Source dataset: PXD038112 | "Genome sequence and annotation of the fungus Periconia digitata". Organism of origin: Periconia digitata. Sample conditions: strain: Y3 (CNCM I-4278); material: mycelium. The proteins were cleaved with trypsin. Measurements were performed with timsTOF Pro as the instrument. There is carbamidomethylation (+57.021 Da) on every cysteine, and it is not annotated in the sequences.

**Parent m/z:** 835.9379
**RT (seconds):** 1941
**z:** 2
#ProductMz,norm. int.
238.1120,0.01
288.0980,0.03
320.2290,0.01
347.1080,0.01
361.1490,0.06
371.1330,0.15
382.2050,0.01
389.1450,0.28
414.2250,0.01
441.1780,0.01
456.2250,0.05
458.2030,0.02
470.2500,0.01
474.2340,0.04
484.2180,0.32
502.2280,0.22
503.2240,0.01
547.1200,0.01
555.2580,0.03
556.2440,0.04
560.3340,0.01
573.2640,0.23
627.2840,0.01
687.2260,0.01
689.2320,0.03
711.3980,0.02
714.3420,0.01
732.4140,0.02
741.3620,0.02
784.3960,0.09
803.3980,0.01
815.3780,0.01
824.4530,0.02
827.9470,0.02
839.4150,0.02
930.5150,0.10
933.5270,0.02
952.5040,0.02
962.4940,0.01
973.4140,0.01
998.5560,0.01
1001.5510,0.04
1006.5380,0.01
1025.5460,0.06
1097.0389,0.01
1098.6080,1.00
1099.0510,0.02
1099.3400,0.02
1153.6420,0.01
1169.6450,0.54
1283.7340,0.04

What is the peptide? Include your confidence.
1. (ac)-MNTIAPAPTTATQAIK 99%

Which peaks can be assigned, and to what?
560.3340: y5, 732.4140: y7 +TA, 930.5150: y9 +PT, 1001.5510: y10 +A, 1098.6080: y11 +P, 1169.6450: y12 +A, 288.0980: b2 +(ac)-MN, 389.1450: b3 +T, 502.2280: b4 +I, 573.2640: b5 +A, 371.1330: b3-18, 484.2180: b4-18, 555.2580: b5-18, 361.1490: a3, 474.2340: a4

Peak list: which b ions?
b2, b3, b4 and b5.